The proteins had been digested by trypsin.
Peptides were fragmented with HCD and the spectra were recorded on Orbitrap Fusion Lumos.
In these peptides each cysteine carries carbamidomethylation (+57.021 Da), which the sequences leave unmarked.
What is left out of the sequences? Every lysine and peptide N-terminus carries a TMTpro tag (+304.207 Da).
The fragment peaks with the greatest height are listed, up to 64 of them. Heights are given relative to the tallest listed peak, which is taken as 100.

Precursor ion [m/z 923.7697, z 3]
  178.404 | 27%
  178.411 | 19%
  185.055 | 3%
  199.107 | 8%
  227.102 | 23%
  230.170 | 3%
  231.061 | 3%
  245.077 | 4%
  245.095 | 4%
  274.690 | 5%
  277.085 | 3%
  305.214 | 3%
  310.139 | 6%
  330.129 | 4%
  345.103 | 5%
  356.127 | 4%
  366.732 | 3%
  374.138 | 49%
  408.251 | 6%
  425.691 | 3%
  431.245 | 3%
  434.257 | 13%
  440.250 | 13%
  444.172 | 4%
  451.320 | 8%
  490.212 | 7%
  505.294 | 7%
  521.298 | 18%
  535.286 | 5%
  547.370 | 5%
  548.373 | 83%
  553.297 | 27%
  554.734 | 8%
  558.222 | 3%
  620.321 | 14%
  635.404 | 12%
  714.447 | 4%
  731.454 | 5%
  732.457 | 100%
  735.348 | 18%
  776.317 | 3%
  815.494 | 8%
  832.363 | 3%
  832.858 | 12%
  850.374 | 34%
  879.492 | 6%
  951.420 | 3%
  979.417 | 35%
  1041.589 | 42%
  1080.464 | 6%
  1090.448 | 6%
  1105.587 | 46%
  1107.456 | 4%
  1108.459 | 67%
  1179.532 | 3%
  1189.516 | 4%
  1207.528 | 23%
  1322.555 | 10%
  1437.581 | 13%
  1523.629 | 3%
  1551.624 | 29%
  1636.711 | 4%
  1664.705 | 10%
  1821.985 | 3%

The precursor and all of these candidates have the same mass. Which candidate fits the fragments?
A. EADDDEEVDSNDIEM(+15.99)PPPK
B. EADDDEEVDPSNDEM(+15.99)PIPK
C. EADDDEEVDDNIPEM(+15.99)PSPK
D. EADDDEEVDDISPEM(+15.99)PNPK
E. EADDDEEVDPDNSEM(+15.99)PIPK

C
Matched b and y ions by option: 13 for A, 12 for B, 22 for C, 13 for D and 12 for E.

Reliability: secure, 99%
Assignments:
- internal-PE-28, 199.11
- internal-PE, 227.10
- internal-DD, 231.06
- internal-DE, 245.08
- internal-M(+15.99)P, 245.10
- y2^2+, 274.69
- internal-EM(+15.99), 277.09
- whole tag, 305.21
- internal-VDD, 330.13
- internal-DDN, 345.10
- internal-PEM(+15.99)-18, 356.13
- y4^2+, 366.73
- internal-PEM(+15.99), 374.14
- y5-64^2+, 408.25
- y5-18^2+, 431.25
- b1, 434.26
- y5^2+, 440.25
- internal-VDDN, 444.17
- y1, 451.32
- b2, 505.29
- y7-64^2+, 521.30
- y2, 548.37
- y7^2+, 553.30
- internal-PEM(+15.99)PS, 558.22
- b3, 620.32
- y3, 635.40
- y4-18, 714.45
- y4, 732.46
- b4, 735.35
- y5-64, 815.49
- b5-18, 832.36
- b5, 850.37
- y5, 879.49
- a6, 951.42
- b6, 979.42
- y7-64, 1041.59
- a7, 1080.46
- b7-18, 1090.45
- y7, 1105.59
- b7, 1108.46
- a8, 1179.53
- b8-18, 1189.52
- b8, 1207.53
- b9, 1322.56
- b10, 1437.58
- a11, 1523.63
- b11, 1551.62
- a12, 1636.71
- b12, 1664.71